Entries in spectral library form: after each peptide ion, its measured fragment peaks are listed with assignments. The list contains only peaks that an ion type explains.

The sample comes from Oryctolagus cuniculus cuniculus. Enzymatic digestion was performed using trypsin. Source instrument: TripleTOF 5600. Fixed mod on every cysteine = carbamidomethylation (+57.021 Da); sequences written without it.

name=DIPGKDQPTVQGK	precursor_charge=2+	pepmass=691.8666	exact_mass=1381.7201
mass  INTENSITY  Annotation
577.813  100.0  y(11)++
1154.624  91.4  y(11)+
629.361  77.5  y(6)+
201.124  64.2  a(2)+
315.168  53.6  y(3)-NH3+
611.342  29.5  y(6)-H2O+
332.193  27.8  y(3)+
526.264  24.6  internal PGKDQ
314.183  23.2  y(3)-H2O+
186.123  23.2  y(2)-H2O+
431.268  23.2  y(4)+
872.449  23.2  y(8)+
129.104  22.5  y(1)-H2O+
568.796  17.9  y(11)-H2O++
739.409  13.9  y(7)-H2O+
757.414  13.9  y(7)+
854.451  13.9  y(8)-H2O+
934.454  9.3  b(9)-H2O+
983.515  9.3  y(9)-NH3+
Confidence: near certain